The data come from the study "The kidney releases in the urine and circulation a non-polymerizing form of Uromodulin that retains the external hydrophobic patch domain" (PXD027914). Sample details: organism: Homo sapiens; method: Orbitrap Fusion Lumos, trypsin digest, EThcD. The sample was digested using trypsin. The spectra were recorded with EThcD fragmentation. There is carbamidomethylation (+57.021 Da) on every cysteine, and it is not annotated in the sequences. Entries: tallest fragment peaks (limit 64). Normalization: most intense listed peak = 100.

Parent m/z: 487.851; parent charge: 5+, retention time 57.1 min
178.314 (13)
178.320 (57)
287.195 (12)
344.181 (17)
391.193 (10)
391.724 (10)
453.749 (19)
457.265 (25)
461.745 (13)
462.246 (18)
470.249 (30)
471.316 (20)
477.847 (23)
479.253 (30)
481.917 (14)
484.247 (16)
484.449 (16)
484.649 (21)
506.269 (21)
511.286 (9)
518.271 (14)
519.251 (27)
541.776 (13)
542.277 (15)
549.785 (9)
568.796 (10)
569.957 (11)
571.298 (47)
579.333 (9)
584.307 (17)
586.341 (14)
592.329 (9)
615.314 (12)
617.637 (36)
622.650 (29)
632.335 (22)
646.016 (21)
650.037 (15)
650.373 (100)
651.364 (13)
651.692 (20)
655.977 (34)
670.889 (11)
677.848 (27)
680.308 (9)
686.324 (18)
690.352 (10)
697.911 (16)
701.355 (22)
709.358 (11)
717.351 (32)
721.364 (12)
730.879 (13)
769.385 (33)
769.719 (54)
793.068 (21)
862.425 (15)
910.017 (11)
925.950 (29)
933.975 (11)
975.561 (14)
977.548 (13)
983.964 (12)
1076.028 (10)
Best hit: HPYVGDLVHTAFSGSHQDAIRK (very high, 99%)
Formula: C108H163N33O32 | Share of listed intensity explained: 46% | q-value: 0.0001 | Precursor neutral mass: 2434.219 Da
Peak assignments: c21+++ 13C (769.719) | c5 (571.298) | c17+++ (617.637) | c18+++ (655.977) | c21+++ (769.385) | c20+++ (717.351) | z17+++ (622.650) | c17++ (925.950) | c12++ (677.848) | z13++ (701.355) | y9++ (506.269) | p-NH3^5 13C (484.649) | z4 (471.316) | c6 (686.324) | z16+++ (584.307) | p-H2O^5 (484.247) | p-NH3^5 (484.449) | z10++ 13C (542.277) | z5 (586.341) | c9++ (518.271) | z10++ (541.776) | c13++ (721.364) | z2 (287.195) | z11++ (615.314) | y13++ (709.358) | c10++ (568.796) | y10++ (549.785)